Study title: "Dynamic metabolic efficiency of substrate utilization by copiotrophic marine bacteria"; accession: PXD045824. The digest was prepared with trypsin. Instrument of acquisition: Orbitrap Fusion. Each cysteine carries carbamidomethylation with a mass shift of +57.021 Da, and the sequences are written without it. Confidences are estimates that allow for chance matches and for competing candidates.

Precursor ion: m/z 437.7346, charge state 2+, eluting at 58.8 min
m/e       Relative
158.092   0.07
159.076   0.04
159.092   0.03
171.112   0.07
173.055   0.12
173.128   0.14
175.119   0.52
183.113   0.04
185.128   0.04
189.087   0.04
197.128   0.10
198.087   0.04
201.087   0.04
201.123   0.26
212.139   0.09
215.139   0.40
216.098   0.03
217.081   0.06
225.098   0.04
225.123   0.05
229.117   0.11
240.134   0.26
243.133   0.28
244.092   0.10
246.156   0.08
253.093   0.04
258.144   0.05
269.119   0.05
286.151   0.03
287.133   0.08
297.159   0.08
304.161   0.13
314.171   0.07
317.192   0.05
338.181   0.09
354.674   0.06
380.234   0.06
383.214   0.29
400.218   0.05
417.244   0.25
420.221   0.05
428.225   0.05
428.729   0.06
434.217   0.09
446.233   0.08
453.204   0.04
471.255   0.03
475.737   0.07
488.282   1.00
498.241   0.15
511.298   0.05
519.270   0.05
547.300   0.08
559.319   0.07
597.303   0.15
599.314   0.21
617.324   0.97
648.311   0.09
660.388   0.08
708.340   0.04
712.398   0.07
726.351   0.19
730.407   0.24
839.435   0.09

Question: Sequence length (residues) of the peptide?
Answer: Number of residues: 8.

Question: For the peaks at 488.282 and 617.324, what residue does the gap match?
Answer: A difference of 129.042 is observed; it matches glutamate (E), residue mass 129.043.

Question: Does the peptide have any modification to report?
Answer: Nope.

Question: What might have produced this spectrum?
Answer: GSLEALER
Probability correct: 99%

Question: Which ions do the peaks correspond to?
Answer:
ion	m/z
y_4	488.282
y_5	617.324
y_1	175.119
internal LE-CO	215.139
internal LE	243.133
b_3-H2O	240.134
internal SL	201.123
y_3	417.244
y_6	730.407
y_5-H2O	599.314
internal SL-CO	173.128
y_2	304.161
y_2-NH3	287.133
y_6-H2O	712.398
y_1-NH3	158.092
internal LEA	314.171
parent-H2O++	428.729
internal LE-H2O	225.123
y_3-NH3	400.218
b_3	258.144
internal SL-H2O	183.113
internal AL	185.128
internal EA	201.087
y_4-NH3	471.255
y_2-H2O	286.151
Probably mixed in: GDAVELEVDHAR/3 at m/z 437.55, with b_2 173.055, b_3 244.092, y_2 246.156, y_3 383.214, y_4 498.241, y_6 726.351, y_7 839.435